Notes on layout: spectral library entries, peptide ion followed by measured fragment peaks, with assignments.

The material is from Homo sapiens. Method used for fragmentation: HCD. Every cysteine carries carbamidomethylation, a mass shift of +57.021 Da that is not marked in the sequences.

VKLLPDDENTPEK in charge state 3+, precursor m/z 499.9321
[522.729, 100.0] <y9++>;
[383.266, 55.4];
[588.301, 51.4] <y5>;
[246.182, 45.0];
[373.209, 44.9] <y3>;
[454.340, 44.8] <b4>;
[753.275, 39.2];
[129.103, 38.1] <y1-H2O>;
[513.723, 35.2] <y9-H2O++>;
[478.703, 35.2];
[469.698, 34.4];
[467.729, 28.3];
[832.369, 28.0] <y7>;
[474.257, 23.5] <y4>;
[228.171, 19.6] <b2>;
[493.930, 17.8] <parent-H2O+++>;
[147.113, 17.7] <y1>;
[213.087, 16.8] <PD internal>;
[717.342, 16.8] <y6>;
[700.362, 16.0] <y12++ 13C>;
[781.448, 15.1] <b7>;
[947.397, 14.0] <y8>;
[355.272, 13.5] <KLL internal>;
[328.115, 13.3] <PDD internal>;
[699.865, 13.1] <y12++>;
[457.158, 11.6] <PDDE internal>;
[689.275, 10.8];
[341.255, 10.5] <b3>;
[666.417, 9.6] <b6>;
[755.270, 9.5];
[333.714, 9.0] <b6++>;
[570.287, 8.6] <y5-H2O>;
[571.279, 8.6] <y5-NH3>;
[488.255, 8.3];
[391.229, 8.2] <b7++>;
[199.181, 8.1] <LL-CO internal>;
[227.176, 8.1] <LL internal>;
[1044.448, 7.3] <y9>;
[910.489, 7.3] <b8>;
[130.087, 7.0] <y1-NH3>;
[270.182, 6.7];
[227.103, 6.4] <PE internal>;
[571.197, 6.0] <PDDEN internal>;
[567.353, 6.0];
[341.165, 5.8];
[505.212, 5.7];
[699.332, 5.7] <y6-H2O>;
[416.689, 5.7] <y7++>;
[245.077, 5.4] <DE internal>;
[323.244, 5.1] <b3-H2O>;
[426.344, 5.0] <a4>;
[691.352, 5.0] <y12-NH3++>;
[563.292, 5.0] <b10++>;
[815.348, 4.6] <y7-NH3>;
[276.156, 4.6] <y2>;
[456.243, 4.5] <y4-H2O>;
[429.164, 4.5];
[273.031, 4.3];
[438.311, 4.2];
[587.306, 4.2];
[690.852, 4.1] <y12-H2O++>;
[1024.518, 4.1];
[929.394, 4.1] <y8-H2O>;
[455.748, 3.9] <b8++>
Certainty: 99%